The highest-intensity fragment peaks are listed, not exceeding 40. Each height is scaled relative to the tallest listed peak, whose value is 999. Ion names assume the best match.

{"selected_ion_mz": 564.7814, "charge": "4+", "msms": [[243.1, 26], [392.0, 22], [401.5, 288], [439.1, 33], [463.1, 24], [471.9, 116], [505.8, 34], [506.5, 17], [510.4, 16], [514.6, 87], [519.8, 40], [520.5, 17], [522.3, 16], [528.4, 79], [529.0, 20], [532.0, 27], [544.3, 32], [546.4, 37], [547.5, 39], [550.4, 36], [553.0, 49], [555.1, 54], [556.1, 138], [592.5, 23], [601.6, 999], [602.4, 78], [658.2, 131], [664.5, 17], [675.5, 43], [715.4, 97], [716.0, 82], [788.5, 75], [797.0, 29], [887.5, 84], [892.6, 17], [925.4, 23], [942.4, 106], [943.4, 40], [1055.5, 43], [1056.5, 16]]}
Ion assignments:
* 553.0 = y9 2+
* 601.6 = y10 2+
* 401.5 = y10 3+
* 658.2 = y11 2+
* 439.1 = y11 3+
* 797.0 = y13 2+
* 550.4 = b5
* 942.4 = b8
* 471.9 = b8 2+
* 1055.5 = b9
* 528.4 = b9 2+
* 925.4 = b8-NH3
* 715.4 = y12 2+ or y18 3+
* 943.4 = b8 iso1
* 1056.5 = b9 iso1
Assignment: ISHVINYDIPQDAESYVHR, probability 90%
Modifications: none
Error: -0.3 ppm
Explained intensity: 66%
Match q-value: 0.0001
Measured neutral mass: 2255.096 Da
Residues whose order the peaks leave open: I1-I5, Y7-D8, Q11-R19

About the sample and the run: Species in the dataset: Bathymodiolus thermophilus and Bathymodiolus azoricus. Sample details: material: gill tissue. The proteins had been digested by trypsin. MS2 resolution: low (0.5 m/z tolerance).